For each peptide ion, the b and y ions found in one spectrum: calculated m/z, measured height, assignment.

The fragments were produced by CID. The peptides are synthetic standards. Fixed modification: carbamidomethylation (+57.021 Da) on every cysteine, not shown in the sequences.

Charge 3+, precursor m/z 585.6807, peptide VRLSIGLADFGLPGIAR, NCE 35
175.119 1 y1
185.134 1 b3^2+
246.156 3 y2
256.177 1 b2
257.161 17 y5^2+
285.192 1 b5^2+
313.703 3 y6^2+
342.214 1 y7^2+
359.240 2 y3
369.261 1 b3
370.245 1 b7^2+
405.763 3 b8^2+
415.748 4 y8^2+
416.262 8 y4
456.293 1 b4
463.277 8 b9^2+
473.261 4 y9^2+
508.780 3 y10^2+
513.314 100 y5
536.811 31 b10^2+
565.322 24 y11^2+
569.377 3 b5
593.833 1 y12^2+
621.864 85 b12^2+
626.398 9 y6
650.375 1 y13^2+
670.390 3 b13^2+
683.420 36 y7
698.901 2 b14^2+
739.482 4 b7
750.433 1 y15^2+
755.443 10 b15^2+
790.962 3 b16^2+
810.520 4 b8
828.483 1 y16^2+
830.488 5 y8
925.547 6 b9
945.515 4 y9
1016.552 1 y10
1072.615 1 b10
1129.636 4 y11
1242.720 6 b12
1396.795 1 b14

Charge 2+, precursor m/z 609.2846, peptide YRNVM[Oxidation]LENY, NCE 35
182.081 6 y1
267.145 1 b4^2+
296.124 39 y2
320.172 6 b2
397.205 3 b6^2+
425.167 9 y3
434.215 2 b3
461.726 20 b7^2+
518.748 100 b8^2+
527.753 5 y8^2+
533.283 16 b4
538.251 24 y4
680.318 50 b5
685.286 9 y5
784.355 1 y6
793.403 42 b6
898.398 4 y7
922.445 96 b7
1036.488 23 b8
1054.499 2 y8

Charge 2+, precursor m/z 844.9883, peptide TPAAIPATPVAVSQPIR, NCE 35
270.145 2 b3
288.203 1 y2
341.182 7 b4
385.256 1 y3
435.264 1 y8^2+
454.266 19 b5
513.314 1 y4
534.314 1 y10^2+
551.319 1 b6
569.833 1 y11^2+
600.346 2 y5
618.359 4 y12^2+
622.356 1 b7
674.901 3 y13^2+
699.415 1 y6
710.420 1 y14^2+
723.404 4 b8
745.938 1 y15^2+
770.452 1 y7
794.464 1 y16^2+
820.456 1 b9
869.520 1 y8
919.525 1 b10
966.573 11 y9
990.562 1 b11
1067.621 3 y10
1089.630 1 b12
1138.658 2 y11
1176.662 1 b13
1235.711 100 y12
1304.721 1 b14
1348.795 4 y13
1401.774 1 b15
1419.832 1 y14
1490.869 1 y15
1514.858 1 b16

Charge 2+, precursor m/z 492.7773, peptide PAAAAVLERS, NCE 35
169.097 24 b2
240.134 39 b3
262.151 10 y2
311.171 37 b4
373.214 1 y7^2+
382.208 48 b5
391.194 32 y3
408.732 1 y8^2+
440.256 100 b9^2+
444.251 1 y9^2+
481.277 37 b6
504.278 66 y4
594.361 19 b7
603.346 82 y5
674.383 80 y6
723.404 8 b8
745.420 44 y7
816.457 85 y8
879.505 2 b9
887.495 19 y9

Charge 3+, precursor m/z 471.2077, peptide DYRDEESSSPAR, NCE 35
172.108 9 y3^2+
175.119 9 y1
215.624 8 y4^2+
218.103 1 b3^2+
246.156 5 y2
259.140 9 y5^2+
275.616 1 b4^2+
279.098 5 b2
302.656 19 y6^2+
340.138 7 b5^2+
343.209 100 y3
367.177 2 y7^2+
404.659 66 b6^2+
430.241 76 y4
431.699 16 y8^2+
435.199 7 b3
448.175 56 b7^2+
489.212 2 y9^2+
491.691 40 b8^2+
517.273 81 y5
535.207 34 b9^2+
550.226 5 b4
567.263 13 y10^2+
604.305 36 y6
619.252 5 b11^2+
679.268 11 b5
733.348 2 y7
808.311 26 b6
862.390 1 y8
895.343 8 b7
977.417 1 y9
982.375 3 b8
1069.407 2 b9
1133.518 1 y10

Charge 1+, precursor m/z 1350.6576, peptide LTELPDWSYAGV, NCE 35
409.208 1 y4
457.266 2 b4
496.240 1 y5
554.318 1 b5
669.345 2 b6
682.320 13 y6
797.346 1 y7
855.425 22 b7
894.399 100 y8
942.457 16 b8
1007.483 29 y9
1105.520 28 b9
1136.526 6 y10
1176.557 57 b10
1233.579 21 b11
1237.573 1 y11

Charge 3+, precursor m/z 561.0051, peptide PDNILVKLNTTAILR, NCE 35
175.119 2 y1
201.147 1 y3^2+
213.087 10 b2
287.190 1 y5^2+
288.203 2 y2
327.130 18 b3
337.713 1 y6^2+
401.287 6 y3
440.214 22 b4
447.276 3 b8^2+
451.277 1 y8^2+
472.324 16 y4
504.298 3 b9^2+
515.324 31 y9^2+
553.298 11 b5
564.859 1 y10^2+
573.372 17 y5
605.346 1 b11^2+
621.401 100 y11^2+
652.366 17 b6
674.420 14 y6
677.943 20 y12^2+
697.406 1 b13^2+
734.964 67 y13^2+
753.948 1 b14^2+
780.461 4 b7
788.462 18 y7
792.478 34 y14^2+
893.545 2 b8
901.547 15 y8
1007.588 1 b9
1029.641 3 y9
1108.636 1 b10
1128.710 1 y10
1209.684 1 b11
1241.794 1 y11
1280.721 1 b12
1393.805 1 b13

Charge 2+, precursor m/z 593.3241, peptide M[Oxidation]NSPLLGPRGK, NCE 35
204.134 2 y2
257.658 1 y5^2+
262.086 28 b2
314.200 2 y6^2+
349.118 23 b3
360.235 1 y3
419.269 10 y8^2+
446.170 2 b4
457.288 16 y4
462.785 16 y9^2+
514.310 99 y5
519.806 3 y10^2+
520.271 5 b10^2+
559.254 10 b5
627.394 43 y6
672.339 14 b6
729.360 3 b7
740.478 6 y7
826.413 1 b8
837.531 100 y8
924.562 25 y9
982.514 4 b9
1038.605 3 y10
1039.535 3 b10

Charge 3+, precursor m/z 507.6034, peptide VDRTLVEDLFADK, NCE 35
147.113 3 y1
186.106 1 b3^2+
215.103 7 b2
236.629 1 b4^2+
240.626 1 y4^2+
262.140 10 y2
293.171 6 b5^2+
297.168 6 y5^2+
333.177 36 y3
342.706 36 b6^2+
354.682 5 y6^2+
371.204 4 b3
407.227 31 b7^2+
419.203 22 y7^2+
464.740 46 b8^2+
468.737 40 y8^2+
472.251 2 b4
480.245 100 y4
521.282 34 b9^2+
525.279 1 y9^2+
575.803 1 y10^2+
585.336 66 b5
593.329 22 y5
594.817 14 b10^2+
630.335 41 b11^2+
653.854 9 y11^2+
684.404 48 b6
687.849 9 b12^2+
708.356 62 y6
711.367 19 y12^2+
813.446 13 b7
837.399 65 y7
928.473 17 b8
936.467 5 y8
1041.557 2 b9

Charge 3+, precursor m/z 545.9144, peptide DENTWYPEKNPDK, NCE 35
237.121 1 y4^2+
245.077 17 b2
262.140 1 y2
301.169 1 y5^2+
359.120 3 b3
359.193 3 y3
414.217 12 y7^2+
460.167 8 b4
473.235 6 y4
495.748 23 y8^2+
582.254 1 b9^2+
588.788 21 y9^2+
601.330 2 y5
639.275 25 b10^2+
639.312 25 y10^2+
646.247 3 b5
687.802 41 b11^2+
696.333 100 y11^2+
730.373 2 y6
745.315 2 b12^2+
809.310 2 b6
827.426 3 y7
906.363 4 b7
990.489 1 y8
1035.405 1 b8
1163.500 1 b9
1176.568 1 y9
1277.543 1 b10
1277.616 1 y10
1374.596 1 b11

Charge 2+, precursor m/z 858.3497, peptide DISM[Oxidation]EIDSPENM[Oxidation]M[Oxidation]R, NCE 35
316.150 1 b3
322.154 3 y2
463.186 2 b4
469.190 6 y3
506.197 1 y8^2+
583.233 16 y4
592.228 25 b5
627.260 1 y10^2+
700.778 8 y11^2+
705.312 39 b6
712.275 6 y5
744.294 41 y12^2+
800.836 2 y13^2+
809.328 100 y6
820.339 43 b7
896.360 72 y7
907.371 52 b8
1004.424 1 b9
1011.387 73 y8
1124.471 17 y9
1133.467 6 b10
1247.510 5 b11
1253.514 10 y10
1394.545 3 b12
1400.549 1 y11
1487.581 1 y12
1541.580 3 b13

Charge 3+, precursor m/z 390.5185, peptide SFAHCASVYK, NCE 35
147.113 1 y1
205.126 1 y3^2+
222.106 1 b4^2+
235.108 13 b2
248.642 1 y4^2+
284.160 1 y5^2+
302.121 1 b5^2+
306.145 1 b3
310.176 1 y2
337.639 1 b6^2+
364.176 2 y6^2+
381.155 4 b7^2+
409.245 1 y3
430.690 1 b8^2+
432.705 3 y7^2+
443.204 1 b4
468.224 100 y8^2+
496.277 2 y4
512.221 1 b9^2+
541.758 7 y9^2+
567.314 1 y5
674.271 1 b6
727.344 2 y6
761.304 1 b7
860.372 1 b8

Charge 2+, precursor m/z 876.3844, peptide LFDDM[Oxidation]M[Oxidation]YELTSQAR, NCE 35
246.156 2 y2
261.160 3 b2
374.215 13 y3
376.187 6 b3
461.247 70 y4
491.214 9 b4
562.294 100 y5
631.281 12 y10^2+
638.249 8 b5
675.378 85 y6
688.795 8 y11^2+
746.308 25 y12^2+
785.284 11 b6
804.421 64 y7
819.842 18 y13^2+
948.348 15 b7
967.484 44 y8
1077.390 32 b8
1114.520 27 y9
1190.474 34 b9
1261.555 20 y10
1291.522 21 b10
1376.582 14 y11
1378.554 5 b11
1491.609 21 y12
1506.613 8 b12
1577.650 7 b13
1638.677 1 y13